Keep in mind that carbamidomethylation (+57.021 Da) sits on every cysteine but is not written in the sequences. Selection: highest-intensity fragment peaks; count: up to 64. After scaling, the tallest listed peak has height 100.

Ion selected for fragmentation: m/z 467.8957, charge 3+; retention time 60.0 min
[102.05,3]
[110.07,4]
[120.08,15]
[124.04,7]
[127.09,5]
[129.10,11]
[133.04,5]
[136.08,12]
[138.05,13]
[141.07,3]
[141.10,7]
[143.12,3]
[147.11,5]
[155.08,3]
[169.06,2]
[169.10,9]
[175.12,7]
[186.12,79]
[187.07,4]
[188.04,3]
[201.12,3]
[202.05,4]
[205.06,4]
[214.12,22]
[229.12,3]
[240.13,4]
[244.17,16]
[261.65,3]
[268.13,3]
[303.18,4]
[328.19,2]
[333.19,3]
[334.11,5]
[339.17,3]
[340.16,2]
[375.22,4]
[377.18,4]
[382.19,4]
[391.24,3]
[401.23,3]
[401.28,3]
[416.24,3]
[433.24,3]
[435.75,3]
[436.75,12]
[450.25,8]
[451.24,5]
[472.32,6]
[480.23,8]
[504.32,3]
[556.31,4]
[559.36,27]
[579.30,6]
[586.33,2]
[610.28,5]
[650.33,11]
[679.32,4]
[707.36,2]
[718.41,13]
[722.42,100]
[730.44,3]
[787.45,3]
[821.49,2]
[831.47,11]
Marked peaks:
y_1	175.12
y_3	303.18
y_4	450.25
y_5	610.28
b_3	382.19
b_6	679.32
b_6++	340.16
imm. E	102.05
imm. H	110.07
imm. F	120.08
imm. C(cam)	133.04
Proposed peptides:
1. PFHPAELCFGAR (85%)
Mods: only the fixed ones
Elemental formula: C64H92N18O16S
Theoretical neutral mass: 1400.6659 Da
Precursor error: -0.5 ppm
Share of listed intensity explained: 11%
Bond coverage: 6 of 11
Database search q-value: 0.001
Measured neutral mass: 1400.665 Da
Specificity: one end was not made by the enzyme

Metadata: The protease used was trypsin. Instrument: Orbitrap Exploris 480, HCD.